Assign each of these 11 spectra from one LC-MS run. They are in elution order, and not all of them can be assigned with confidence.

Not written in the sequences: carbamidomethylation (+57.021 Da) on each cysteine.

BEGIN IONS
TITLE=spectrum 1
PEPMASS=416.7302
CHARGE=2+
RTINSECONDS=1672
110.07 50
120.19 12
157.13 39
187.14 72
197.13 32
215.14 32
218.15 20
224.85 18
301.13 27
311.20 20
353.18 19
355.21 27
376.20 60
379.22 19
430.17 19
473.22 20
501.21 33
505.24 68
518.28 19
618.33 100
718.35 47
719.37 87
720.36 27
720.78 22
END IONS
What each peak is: {"376.20": "y4", "505.24": "y5 +E", "618.33": "y6 +L", "719.37": "y7 +T", "215.14": "b2 +IT", "197.13": "b2-H2O", "187.14": "a2"}
Proposed peptide: ITLEGSGR
P(correct): 90%
Measured neutral mass: 831.446 Da

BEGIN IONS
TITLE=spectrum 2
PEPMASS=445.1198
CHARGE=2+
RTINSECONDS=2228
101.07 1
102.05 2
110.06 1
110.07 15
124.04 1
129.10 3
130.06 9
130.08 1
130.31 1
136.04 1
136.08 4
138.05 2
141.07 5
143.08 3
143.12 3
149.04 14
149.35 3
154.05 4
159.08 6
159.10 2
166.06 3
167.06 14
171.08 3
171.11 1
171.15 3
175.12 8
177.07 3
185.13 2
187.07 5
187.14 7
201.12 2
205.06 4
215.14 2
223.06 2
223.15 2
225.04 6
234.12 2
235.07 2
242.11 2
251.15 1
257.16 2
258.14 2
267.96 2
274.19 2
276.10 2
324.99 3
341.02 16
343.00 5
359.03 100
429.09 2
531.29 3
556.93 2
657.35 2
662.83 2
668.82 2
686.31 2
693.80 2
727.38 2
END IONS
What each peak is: none
Proposed peptide: no peptide assigned
Measured neutral mass: 888.225 Da

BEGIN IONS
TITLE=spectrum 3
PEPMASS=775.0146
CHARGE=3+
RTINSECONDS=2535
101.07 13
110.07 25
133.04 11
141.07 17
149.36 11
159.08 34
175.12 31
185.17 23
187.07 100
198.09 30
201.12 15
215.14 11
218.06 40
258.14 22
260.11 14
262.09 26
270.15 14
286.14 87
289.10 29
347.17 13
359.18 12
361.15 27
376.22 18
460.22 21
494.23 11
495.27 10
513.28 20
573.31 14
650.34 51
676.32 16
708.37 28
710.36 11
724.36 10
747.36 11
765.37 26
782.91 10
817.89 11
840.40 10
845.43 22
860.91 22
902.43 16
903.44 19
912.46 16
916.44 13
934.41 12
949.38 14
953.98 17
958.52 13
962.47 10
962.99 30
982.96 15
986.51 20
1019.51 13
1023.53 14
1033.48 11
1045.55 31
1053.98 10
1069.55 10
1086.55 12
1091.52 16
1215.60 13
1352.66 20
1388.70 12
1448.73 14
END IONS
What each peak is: {"175.12": "y1 +R", "347.17": "y3 +GD", "708.37": "y6 +TLF", "845.43": "y7 +H", "958.52": "y8 +L", "1045.55": "y9 +S", "860.91": "y16++", "218.06": "b2 +GC", "289.10": "b3 +A", "916.44": "y17-NH3++", "101.07": "imm(Q)", "110.07": "imm(H)", "133.04": "imm(C(cam))"}
Proposed peptide: GCAADQSGADCGKSLHTLFGDR
P(correct): 90%
Measured neutral mass: 2322.022 Da

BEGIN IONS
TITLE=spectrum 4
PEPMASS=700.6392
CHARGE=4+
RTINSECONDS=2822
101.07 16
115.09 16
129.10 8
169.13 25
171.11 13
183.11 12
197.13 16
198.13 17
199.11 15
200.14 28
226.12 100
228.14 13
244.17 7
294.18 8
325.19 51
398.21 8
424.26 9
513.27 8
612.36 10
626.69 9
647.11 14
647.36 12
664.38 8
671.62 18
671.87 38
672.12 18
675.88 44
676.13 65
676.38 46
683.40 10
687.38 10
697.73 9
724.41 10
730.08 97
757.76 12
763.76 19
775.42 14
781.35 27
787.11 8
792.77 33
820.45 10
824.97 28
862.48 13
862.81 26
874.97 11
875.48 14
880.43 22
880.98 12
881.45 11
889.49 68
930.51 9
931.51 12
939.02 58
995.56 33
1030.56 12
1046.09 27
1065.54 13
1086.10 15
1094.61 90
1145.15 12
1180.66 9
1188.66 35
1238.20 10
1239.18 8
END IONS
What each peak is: none
Proposed peptide: unidentified
Measured neutral mass: 2798.528 Da

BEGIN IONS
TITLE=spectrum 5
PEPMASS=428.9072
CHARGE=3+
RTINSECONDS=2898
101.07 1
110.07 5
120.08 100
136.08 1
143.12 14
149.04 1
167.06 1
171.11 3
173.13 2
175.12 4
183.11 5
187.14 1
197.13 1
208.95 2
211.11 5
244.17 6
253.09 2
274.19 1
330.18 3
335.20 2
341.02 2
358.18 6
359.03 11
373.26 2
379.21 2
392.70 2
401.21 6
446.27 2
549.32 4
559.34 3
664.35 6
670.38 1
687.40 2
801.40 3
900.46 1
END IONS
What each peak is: {"175.12": "y1 +R", "379.21": "y3 +GF", "549.32": "y5 +AV", "664.35": "y6 +D", "801.40": "y7 +H", "401.21": "y7++", "900.46": "y8 +V", "171.11": "b2 +GI", "143.12": "a2", "253.09": "int(HD)", "110.07": "imm(H)", "120.08": "imm(F)"}
Proposed peptide: GILTVHDAVGFR
P(correct): 95%
Measured neutral mass: 1283.700 Da

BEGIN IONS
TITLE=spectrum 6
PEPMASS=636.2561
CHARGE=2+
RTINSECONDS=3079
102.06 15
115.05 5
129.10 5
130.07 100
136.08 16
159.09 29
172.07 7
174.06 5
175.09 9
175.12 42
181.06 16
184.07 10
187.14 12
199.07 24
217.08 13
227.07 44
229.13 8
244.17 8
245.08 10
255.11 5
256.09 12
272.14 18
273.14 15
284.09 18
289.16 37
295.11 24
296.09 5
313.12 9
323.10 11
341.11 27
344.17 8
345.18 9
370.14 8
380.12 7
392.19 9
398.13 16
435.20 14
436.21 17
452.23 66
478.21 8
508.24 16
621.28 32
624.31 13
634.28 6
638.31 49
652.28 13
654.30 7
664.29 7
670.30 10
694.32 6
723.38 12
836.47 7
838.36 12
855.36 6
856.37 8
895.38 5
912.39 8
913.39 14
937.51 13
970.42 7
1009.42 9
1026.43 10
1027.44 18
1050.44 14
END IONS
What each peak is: {"175.12": "y1 +R", "652.28": "y6", "856.37": "y8 +FG", "913.39": "y9 +G", "970.42": "y10 +G", "1027.44": "y11 +G", "245.08": "b2 +ED", "838.36": "y8-H2O", "895.38": "y9-H2O", "1009.42": "y11-H2O", "227.07": "b2-H2O", "284.09": "b3-H2O", "341.11": "b4-H2O", "398.13": "b5-H2O", "102.06": "a1", "217.08": "a2", "172.07": "int(GGG)"}
Proposed peptide: EDGGGFGGGSEM(ox)R
P(correct): 80%
Alternatives: something unlisted (prob. 20%)
Measured neutral mass: 1270.498 Da

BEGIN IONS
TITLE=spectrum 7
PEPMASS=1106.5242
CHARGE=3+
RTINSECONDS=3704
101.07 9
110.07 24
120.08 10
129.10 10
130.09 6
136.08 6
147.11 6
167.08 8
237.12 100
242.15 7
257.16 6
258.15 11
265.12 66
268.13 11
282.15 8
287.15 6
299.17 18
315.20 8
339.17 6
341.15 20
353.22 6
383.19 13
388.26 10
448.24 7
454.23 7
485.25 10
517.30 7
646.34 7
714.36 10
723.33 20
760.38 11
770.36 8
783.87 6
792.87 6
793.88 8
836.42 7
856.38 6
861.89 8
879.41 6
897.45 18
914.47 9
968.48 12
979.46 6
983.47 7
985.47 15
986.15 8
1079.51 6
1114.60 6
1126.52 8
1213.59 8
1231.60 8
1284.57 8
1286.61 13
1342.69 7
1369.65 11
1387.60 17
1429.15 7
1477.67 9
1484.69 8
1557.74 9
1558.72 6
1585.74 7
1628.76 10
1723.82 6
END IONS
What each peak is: none
Proposed peptide: no confident match
Measured neutral mass: 3316.551 Da
Part of the spectrum fits: TYVPPSTPQDLFTFHTDLCQAHNEELQK/3 at m/z 1106.19, with y1 147.11, b2 265.12, y3 388.26, y4 517.30, y5 646.34, y6 760.38, y7 897.45, y8 968.48, y11 1369.65, y12 1484.69

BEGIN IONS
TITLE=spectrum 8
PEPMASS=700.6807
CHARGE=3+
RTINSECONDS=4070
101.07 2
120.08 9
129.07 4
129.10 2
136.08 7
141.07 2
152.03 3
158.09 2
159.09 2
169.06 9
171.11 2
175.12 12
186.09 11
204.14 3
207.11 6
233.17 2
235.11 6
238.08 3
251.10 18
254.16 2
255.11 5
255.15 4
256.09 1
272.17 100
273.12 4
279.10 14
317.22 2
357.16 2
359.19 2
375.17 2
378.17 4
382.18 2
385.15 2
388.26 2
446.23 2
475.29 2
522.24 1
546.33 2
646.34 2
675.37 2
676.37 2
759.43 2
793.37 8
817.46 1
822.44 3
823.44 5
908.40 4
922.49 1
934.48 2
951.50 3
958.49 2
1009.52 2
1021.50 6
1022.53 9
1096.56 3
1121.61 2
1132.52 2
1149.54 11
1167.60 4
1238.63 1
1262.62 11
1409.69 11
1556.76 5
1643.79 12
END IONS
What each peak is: {"175.12": "y1 +R", "272.17": "y2 +P", "186.09": "b2 +GQ", "273.12": "b3 +S", "254.16": "y2-H2O", "255.15": "y2-NH3", "169.06": "b2-NH3", "255.11": "b3-H2O", "256.09": "b3-NH3", "158.09": "a2", "207.11": "int(SF-CO)", "235.11": "int(SF)", "101.07": "imm(Q)", "120.08": "imm(F)", "136.08": "imm(Y)"}
Proposed peptide: GQSFFIQIDFNRPYDPR
P(correct): 70%
Alternatives: something unlisted (prob. 30%)
Measured neutral mass: 2099.020 Da
Apparently also in the isolation window: DYVAQFEASALGK/2 at m/z 699.85, with y2 204.14, b2 279.10, y3 317.22, b3 378.17, y4 388.26, y5 475.29, y7 675.37

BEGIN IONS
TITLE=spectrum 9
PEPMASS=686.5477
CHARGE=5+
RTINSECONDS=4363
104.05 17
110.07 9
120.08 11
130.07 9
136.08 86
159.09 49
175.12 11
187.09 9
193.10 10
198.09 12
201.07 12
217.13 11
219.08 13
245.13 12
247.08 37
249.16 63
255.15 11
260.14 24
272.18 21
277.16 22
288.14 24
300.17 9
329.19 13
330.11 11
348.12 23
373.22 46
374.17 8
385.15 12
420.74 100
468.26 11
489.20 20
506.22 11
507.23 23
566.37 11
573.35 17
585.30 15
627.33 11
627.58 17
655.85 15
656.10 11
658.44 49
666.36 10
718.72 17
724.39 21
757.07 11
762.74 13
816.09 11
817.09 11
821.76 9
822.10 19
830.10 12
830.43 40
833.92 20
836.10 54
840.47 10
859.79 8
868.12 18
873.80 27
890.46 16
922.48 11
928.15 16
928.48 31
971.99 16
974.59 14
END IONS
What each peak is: {"175.12": "y1 +R", "272.18": "y2 +P", "373.22": "y3 +T", "585.30": "y5 +PD", "840.47": "y7 +VR", "420.74": "y7++", "724.39": "y18+++", "762.74": "y19+++ +D", "817.09": "y20+++ +Y", "836.10": "y21+++ +G", "873.80": "y22+++ +L", "928.15": "y23+++ +Y", "247.08": "b2 +MD", "348.12": "b3 +T", "255.15": "y2-NH3", "330.11": "b3-H2O", "219.08": "a2", "249.16": "int(LY-CO)", "260.14": "int(TW-CO)", "277.16": "int(LY)", "288.14": "int(TW)", "300.17": "int(WL)", "468.26": "int(DVRP)", "104.05": "imm(M)", "136.08": "imm(Y)", "159.09": "imm(W)", "928.48": "y23+++ isotope"}
Proposed peptide: MDTWLYLGYDYVTALRNLREDVRPDTPR
P(correct): 90%
Measured neutral mass: 3427.702 Da

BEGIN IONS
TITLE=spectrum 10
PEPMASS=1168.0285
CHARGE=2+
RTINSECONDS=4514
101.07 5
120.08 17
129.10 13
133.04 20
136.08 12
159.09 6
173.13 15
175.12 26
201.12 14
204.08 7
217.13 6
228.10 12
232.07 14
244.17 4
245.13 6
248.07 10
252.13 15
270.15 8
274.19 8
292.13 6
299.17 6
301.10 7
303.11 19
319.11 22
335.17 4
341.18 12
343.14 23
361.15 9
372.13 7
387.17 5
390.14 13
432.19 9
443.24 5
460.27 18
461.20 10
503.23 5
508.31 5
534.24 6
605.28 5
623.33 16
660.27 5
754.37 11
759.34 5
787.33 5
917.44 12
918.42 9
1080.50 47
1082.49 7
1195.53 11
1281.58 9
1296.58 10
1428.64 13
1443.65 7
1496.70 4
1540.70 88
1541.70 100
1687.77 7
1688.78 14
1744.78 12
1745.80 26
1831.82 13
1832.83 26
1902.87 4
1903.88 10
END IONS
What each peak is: none
Proposed peptide: no confident match
Measured neutral mass: 2334.042 Da

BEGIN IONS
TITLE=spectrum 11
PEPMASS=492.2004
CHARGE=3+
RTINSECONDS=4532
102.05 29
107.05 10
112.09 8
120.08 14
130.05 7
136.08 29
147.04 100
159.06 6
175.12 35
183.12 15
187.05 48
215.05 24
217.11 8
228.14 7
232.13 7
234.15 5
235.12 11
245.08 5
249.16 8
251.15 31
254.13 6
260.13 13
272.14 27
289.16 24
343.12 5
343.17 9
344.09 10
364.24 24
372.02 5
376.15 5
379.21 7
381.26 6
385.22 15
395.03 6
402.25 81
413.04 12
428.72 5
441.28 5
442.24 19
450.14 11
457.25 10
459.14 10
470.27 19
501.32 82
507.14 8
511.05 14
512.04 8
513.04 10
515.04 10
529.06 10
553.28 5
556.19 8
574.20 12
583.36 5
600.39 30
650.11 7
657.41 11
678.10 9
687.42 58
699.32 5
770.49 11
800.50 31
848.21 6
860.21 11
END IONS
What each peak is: none
Proposed peptide: no reliable match
Measured neutral mass: 1473.579 Da

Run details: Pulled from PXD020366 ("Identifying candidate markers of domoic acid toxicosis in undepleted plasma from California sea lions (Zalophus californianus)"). The analysed material came from Zalophus californianus. Sample conditions: material: plasma, undepleted. Proteolysis was carried out with trypsin. The instrument in this experiment was Orbitrap Fusion Lumos.